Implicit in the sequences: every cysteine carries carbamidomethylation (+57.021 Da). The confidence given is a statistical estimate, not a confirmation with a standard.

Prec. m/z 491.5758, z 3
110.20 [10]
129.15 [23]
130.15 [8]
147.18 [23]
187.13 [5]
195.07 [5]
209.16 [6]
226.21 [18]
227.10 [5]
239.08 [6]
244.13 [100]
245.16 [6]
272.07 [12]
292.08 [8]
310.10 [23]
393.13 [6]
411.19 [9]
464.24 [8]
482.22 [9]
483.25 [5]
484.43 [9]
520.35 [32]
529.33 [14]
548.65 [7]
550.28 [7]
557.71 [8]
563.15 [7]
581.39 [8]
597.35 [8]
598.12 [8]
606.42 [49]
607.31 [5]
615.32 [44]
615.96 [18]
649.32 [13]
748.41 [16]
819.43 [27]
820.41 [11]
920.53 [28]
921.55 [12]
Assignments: 147.18 y_1 +K | 244.13 y_2 +P | 310.10 b_3 +DGH | 411.19 b_4 +T | 482.22 b_5 +A | 581.39 b_6 +V | 557.71 b_10^2 | 615.32 b_11^2 +D | 129.15 y_1-H2O | 226.21 y_2-H2O | 292.08 b_3-H2O | 393.13 b_4-H2O | 464.24 b_5-H2O | 606.42 b_11-H2O^2 | 110.20 imm. H
Proposed sequence: DGHTAVVYDRDPK
Confidence in the match: secure
Other candidates: nothing close
Modified residues: none; Precursor error: +0.0 ppm; Precursor neutral mass: 1471.706 Da; Residues whose order the peaks leave open: D1-H3, V7-R10

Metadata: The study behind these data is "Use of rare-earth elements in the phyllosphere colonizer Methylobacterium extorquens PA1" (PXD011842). The sample was prepared from Methylorubrum extorquens PA1. Experimental condition: strain: PA1; material: bacterial cells; setting: in planta (Arabidopsis thaliana phyllosphere). Enzymatic digestion was performed using trypsin. The measurements used Orbitrap Fusion as the mass spectrometer and HCD for fragmentation. Low-resolution MS/MS; allow 0.5 m/z on fragment masses.